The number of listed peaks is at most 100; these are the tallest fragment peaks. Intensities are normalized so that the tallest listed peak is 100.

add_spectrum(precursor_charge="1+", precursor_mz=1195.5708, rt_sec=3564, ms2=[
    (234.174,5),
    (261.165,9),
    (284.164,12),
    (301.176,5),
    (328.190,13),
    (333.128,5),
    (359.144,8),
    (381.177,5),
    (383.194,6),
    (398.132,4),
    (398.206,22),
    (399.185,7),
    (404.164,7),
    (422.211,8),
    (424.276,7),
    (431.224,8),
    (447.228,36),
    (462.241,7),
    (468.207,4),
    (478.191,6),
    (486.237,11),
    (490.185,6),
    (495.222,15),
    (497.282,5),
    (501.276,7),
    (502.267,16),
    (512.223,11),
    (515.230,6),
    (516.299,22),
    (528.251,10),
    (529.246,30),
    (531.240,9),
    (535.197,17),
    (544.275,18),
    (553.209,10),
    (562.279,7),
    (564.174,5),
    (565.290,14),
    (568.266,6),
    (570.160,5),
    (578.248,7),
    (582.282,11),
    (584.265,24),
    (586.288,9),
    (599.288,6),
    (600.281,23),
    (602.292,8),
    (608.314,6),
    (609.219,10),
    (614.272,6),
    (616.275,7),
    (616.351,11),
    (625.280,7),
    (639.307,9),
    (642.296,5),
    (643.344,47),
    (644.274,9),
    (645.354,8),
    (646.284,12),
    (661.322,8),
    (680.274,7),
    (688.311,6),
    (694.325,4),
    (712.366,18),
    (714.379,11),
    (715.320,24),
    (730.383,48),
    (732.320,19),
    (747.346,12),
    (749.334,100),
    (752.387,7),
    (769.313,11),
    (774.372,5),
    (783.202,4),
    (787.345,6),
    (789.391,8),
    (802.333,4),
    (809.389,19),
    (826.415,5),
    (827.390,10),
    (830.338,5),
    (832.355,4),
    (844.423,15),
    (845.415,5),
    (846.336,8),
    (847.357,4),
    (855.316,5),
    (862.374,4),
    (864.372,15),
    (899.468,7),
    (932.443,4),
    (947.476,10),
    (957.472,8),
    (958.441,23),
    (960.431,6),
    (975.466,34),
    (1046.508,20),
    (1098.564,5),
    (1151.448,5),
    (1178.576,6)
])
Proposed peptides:
#1 FLADPVSNMAM	0.99
Mods: none
Theoretical neutral mass: 1194.5413 Da
Share of listed intensity explained: 51%
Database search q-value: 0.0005
Stretches of unproven order: F1-L2
Labelled peaks: 261.165 b2, 284.164 int PVS, 333.128 int SNM, 383.194 int ADPV, 398.206 int PVSN, 399.185 int DPVS, 404.164 int SNMA, 447.228 b4, 529.246 int PVSNM, 535.197 y5-H2O, 544.275 b5, 553.209 y5, 600.281 int PVSNMA, 643.344 b6, 712.366 b7-H2O, 730.383 b7, 732.320 y7-NH3, 749.334 y7, 826.415 b8-H2O, 827.390 b8-NH3, 844.423 b8, 845.415 b8 isotope, 846.336 y8-H2O, 847.357 y8-NH3, 864.372 y8, 947.476 a9, 957.472 b9-H2O, 958.441 b9-NH3, 975.466 b9, 1046.508 b10

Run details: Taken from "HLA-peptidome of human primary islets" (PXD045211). The sample derives from Homo sapiens. Experimental condition: material: pancreatic islets; clinical group: non-diabetic donor; treatment: none (untreated); extract: HLA class I-bound peptides (W6/32 immunoprecipitation). Enzyme: none (no digestion step). Instrument: timsTOF SCP.